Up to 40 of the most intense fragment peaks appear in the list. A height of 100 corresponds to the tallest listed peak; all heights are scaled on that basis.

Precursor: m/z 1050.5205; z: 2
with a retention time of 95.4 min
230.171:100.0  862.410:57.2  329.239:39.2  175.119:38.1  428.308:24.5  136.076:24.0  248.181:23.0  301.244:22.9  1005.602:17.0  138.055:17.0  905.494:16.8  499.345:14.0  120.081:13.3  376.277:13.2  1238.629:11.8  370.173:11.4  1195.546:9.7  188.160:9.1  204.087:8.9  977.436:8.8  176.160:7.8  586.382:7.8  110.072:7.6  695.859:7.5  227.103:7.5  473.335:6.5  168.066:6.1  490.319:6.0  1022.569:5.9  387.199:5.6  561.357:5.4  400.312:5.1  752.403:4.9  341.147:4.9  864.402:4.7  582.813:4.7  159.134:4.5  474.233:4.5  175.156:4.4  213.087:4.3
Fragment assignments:
* 120.081 = imm(F)
* 175.119 = y1
* 213.087 = internal-PD
* 230.171 = intact tag
* 301.244 = a1
* 329.239 = b1
* 370.173 = y3-NH3
* 387.199 = y3
* 400.312 = a2
* 428.308 = b2
* 474.233 = y4
* 499.345 = b3
* 586.382 = b4
* 862.410 = y8
* 905.494 = b7
* 977.436 = y9
* 1195.546 = y11
* 1238.629 = b10
Candidate sequences:
1) [TMT6plex]-VVASGFDFAN[Deamidated]GISMSPDR (confidence 99%)
Precursor error: +3.2 ppm
Intensity explained: 66%
Bonds covered: 10 of 17
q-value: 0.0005
Source protein: Paraoxonase (PON1, Q2KIW1)
Residues: 215-232
Protein's organism: Bos taurus
Neutral mass: 2099.026 Da
Residues the ladder does not order: G5-D7, F8-A9, G11-M14, P16-D17

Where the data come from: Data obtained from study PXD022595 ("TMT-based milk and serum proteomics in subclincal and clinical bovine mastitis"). Source organism: Bos taurus. Naturally occurring bovine mastitis was studied by quantifying milk and serum proteome changes in healthy cows, cows with subclinical mastitis and cows with clinical mastitis. Samples from individual cows were TMT sixplex labelled together with a pooled internal standard and analysed by shotgun LC-MS/MS; these runs are the serum sets. Protease used: trypsin. The data come from Q Exactive.